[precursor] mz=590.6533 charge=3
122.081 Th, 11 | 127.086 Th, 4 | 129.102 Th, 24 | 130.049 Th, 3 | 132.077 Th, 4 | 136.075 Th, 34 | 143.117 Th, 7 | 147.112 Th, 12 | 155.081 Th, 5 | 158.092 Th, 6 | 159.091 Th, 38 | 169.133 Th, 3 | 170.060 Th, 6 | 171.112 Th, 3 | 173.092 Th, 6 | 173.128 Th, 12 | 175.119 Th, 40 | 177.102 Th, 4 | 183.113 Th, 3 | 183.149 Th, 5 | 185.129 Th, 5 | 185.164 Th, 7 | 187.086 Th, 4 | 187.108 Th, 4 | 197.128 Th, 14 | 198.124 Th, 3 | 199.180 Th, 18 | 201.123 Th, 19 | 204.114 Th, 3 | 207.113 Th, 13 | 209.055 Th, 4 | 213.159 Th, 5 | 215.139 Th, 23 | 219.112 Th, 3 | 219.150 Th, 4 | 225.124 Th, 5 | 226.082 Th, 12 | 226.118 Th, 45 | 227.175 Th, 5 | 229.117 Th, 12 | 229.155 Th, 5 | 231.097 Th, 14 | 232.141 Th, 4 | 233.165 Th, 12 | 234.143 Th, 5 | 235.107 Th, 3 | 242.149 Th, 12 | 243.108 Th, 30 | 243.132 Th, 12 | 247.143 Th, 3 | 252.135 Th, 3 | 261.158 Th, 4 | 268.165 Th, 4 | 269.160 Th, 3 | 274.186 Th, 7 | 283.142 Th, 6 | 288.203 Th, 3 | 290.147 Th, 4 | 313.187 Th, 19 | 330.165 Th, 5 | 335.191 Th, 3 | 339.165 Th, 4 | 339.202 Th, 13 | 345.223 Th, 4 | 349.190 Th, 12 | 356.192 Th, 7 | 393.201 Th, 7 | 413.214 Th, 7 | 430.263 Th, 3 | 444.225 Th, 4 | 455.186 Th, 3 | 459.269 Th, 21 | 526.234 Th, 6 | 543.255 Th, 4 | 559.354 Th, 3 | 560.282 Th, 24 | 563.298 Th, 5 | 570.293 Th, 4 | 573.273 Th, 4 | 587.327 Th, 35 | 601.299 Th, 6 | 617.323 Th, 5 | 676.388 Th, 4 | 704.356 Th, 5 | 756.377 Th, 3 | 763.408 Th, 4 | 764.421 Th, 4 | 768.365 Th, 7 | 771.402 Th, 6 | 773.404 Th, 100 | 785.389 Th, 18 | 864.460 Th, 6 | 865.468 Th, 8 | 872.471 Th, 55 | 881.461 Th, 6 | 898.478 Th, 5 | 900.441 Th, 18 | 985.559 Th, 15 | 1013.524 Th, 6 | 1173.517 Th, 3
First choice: NQLGFPQIVWQNAVR (prob. 0.99)
Molecular formula: C81H124N24O21
Calculated monoisotopic mass: 1768.9373 Da
Intensity explained: 52%
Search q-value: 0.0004
Neutral mass: 1768.938 Da
Interpreted peaks: 143.117 -> internal LG-28, 158.092 -> y1-17, 159.091 -> W immonium, 171.112 -> internal LG, 175.119 -> y1, 185.164 -> internal IV-28, 198.124 -> internal PQ-28, 213.159 -> internal IV, 226.082 -> b2-17, 226.118 -> internal PQ, 242.149 -> internal QL, 243.108 -> b2, 274.186 -> y2, 339.165 -> b3-17, 339.202 -> internal PQI, 345.223 -> y3, 356.192 -> b3, 413.214 -> b4, 459.269 -> y4, 543.255 -> b5-17, 560.282 -> b5, 570.293 -> y5-17, 587.327 -> y5, 756.377 -> y6-17, 764.421 -> y13^2, 768.365 -> b7-17, 773.404 -> y6, 785.389 -> b7, 872.471 -> y7, 881.461 -> b8-17, 898.478 -> b8, 985.559 -> y8

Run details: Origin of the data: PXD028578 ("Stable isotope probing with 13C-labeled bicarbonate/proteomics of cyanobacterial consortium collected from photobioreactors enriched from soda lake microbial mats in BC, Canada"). Sample: Phormidium sp. OSCR. Conditions of this sample: material: cell pellet; treatment: 13C-bicarbonate (2% 13C); setting: stirred photobioreactor, 16:8 h light:dark. Protease: trypsin. Tandem mass spectra were obtained on Q Exactive by means of HCD fragmentation.